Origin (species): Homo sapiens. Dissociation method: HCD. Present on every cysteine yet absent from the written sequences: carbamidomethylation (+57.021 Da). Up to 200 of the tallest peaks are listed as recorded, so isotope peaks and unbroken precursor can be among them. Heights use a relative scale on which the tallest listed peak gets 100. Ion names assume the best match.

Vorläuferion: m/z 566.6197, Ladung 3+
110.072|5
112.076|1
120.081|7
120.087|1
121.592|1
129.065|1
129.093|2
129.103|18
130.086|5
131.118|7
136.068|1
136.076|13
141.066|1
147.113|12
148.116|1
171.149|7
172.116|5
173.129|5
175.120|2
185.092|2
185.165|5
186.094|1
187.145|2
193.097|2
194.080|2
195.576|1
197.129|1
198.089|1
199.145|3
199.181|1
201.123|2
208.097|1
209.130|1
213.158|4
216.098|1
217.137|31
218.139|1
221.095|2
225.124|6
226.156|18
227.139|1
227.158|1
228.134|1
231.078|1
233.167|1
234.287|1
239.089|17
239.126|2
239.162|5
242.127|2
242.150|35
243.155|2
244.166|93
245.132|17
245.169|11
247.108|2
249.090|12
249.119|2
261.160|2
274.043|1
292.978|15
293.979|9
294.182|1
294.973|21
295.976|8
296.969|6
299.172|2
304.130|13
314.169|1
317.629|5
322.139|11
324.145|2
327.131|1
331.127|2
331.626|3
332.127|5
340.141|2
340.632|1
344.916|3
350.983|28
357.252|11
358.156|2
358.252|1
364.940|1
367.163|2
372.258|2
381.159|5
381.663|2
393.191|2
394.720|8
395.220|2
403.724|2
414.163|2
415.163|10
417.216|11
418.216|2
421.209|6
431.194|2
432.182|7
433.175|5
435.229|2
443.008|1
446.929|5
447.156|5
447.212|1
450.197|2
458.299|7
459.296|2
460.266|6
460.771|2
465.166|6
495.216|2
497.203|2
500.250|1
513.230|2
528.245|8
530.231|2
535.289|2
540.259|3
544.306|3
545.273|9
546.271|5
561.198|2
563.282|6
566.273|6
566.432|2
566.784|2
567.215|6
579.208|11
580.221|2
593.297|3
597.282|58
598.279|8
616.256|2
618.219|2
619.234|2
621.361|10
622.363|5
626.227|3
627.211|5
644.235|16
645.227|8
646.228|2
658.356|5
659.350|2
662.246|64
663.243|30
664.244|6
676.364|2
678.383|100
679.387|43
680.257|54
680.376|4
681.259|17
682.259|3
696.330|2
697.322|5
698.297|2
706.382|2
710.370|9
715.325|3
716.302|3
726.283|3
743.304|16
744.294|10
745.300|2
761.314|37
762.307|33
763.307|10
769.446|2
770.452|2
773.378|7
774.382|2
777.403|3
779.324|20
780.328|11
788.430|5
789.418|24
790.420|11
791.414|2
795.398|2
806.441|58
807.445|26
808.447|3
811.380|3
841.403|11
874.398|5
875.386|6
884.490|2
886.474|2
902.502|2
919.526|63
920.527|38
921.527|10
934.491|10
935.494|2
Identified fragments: y1-18 129.103, y1-17 130.086, Imm-Y 136.076, y1 147.113, y1+i 148.116, int(TV-28) 173.129, b2-64 185.092, int(VL-28) 185.165, int(NT-18) 198.089, int(TV) 201.123, int(VL) 213.158, int(NT) 216.098, a2 221.095, y2-18 226.156, y2-17 227.139, y2-18+i 227.158, b2-18 231.078, int(LQ) 242.150, int(LQ)+i 243.155, y2 244.166, y2+i 245.169, b2 249.090, int(LQG) 299.172, int(GYT-18) 304.130, int(GYT) 322.139, int(SEN) 331.127, y3 357.252, y3+i 358.252, y7-18^2 394.720, y7-18^2+i 395.220, y7^2 403.724, b4-18 447.156, int(QGYT) 450.197, y4 458.299, y8^2 460.266, y8^2+i 460.771, b4 465.166, b5-18 561.198, b5 579.208, b6-64 616.256, y5 621.361, y5+i 622.363, b6-18 662.246, y6 678.383, y6+i 679.387, b6 680.257, b6+i 681.259, b6+2i 682.259, b7-64 715.325, b7-18 761.314, b7 779.324, b7+i 780.328, y7-18 788.430, y7-17 789.418, y7-17+i 790.420, y7 806.441, y7+i 807.445, y7+2i 808.447, b8-18 874.398, b8-17 875.386, y8-17 902.502, y8 919.526, y8+i 920.527, y8+2i 921.527
Candidates:
1) M[Oxidation]TSENTVLQGYTIPK: almost certain
PTMs: oxidation on M1
Calculated monoisotopic mass: 1696.8342 Da
Explained intensity: 58%
Taxon: Homo sapiens
Observed mass: 1696.837 Da
Order not fixed by the main ion series: M1-T2, S3-E4